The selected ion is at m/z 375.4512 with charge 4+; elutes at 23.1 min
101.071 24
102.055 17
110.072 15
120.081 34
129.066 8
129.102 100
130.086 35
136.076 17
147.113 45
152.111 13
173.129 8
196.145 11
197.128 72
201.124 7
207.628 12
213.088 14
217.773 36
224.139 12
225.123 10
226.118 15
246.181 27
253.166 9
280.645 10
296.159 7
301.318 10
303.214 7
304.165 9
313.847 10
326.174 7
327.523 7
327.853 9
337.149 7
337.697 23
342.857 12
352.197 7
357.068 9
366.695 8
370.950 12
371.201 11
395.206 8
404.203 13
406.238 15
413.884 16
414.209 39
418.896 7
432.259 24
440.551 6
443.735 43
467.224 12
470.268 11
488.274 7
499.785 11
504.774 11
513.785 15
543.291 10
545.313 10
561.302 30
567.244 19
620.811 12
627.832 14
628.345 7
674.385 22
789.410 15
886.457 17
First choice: QLQDKPDLEERK (0.99)
Modified residues: none | Theoretical neutral mass: 1497.7787 Da | Precursor mass error: -2.0 ppm | Explained intensity: 49% | Cleavages seen: 7 of 11 | Source protein: Calcium-independent phospholipase A2-gamma (Pnpla8, Q8K1N1) | Position in protein: 227-238 | Organism: Mus musculus | Precursor neutral mass: 1497.776 Da | Order not shown by the fragments: Q1-K5
Interpreted peaks: 101.071 = a1 | 102.055 = immonium E | 129.102 = y1-H2O | 130.086 = y1-NH3 | 147.113 = y1 | 152.111 = y2^2+ | 207.628 = y3-H2O^2+ | 224.139 = b2-H2O | 225.123 = b2-NH3 | 296.159 = y7^3+ | 303.214 = y2 | 337.697 = y5^2+ | 352.197 = b3-H2O | 370.950 = parent-H2O^4+ | 371.201 = parent-H2O^4+ 13C | 395.206 = y6^2+ | 404.203 = b7-H2O^2+ | 432.259 = y3 | 443.735 = y7^2+ | 467.224 = b4-H2O | 543.291 = y4-H2O | 561.302 = y4 | 620.811 = y10-NH3^2+ | 674.385 = y5 | 789.410 = y6 | 886.457 = y7

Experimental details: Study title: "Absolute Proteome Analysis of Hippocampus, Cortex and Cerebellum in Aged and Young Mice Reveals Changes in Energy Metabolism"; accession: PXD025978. Sample origin: Mus musculus. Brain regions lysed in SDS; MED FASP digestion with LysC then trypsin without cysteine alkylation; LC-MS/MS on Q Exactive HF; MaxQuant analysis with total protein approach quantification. Experimental condition: strain: C57BL/10J; extract: SDS lysate, MED FASP LysC and trypsin digest. The protease used was trypsin. Tandem mass spectra were obtained on Q Exactive HF by means of HCD fragmentation.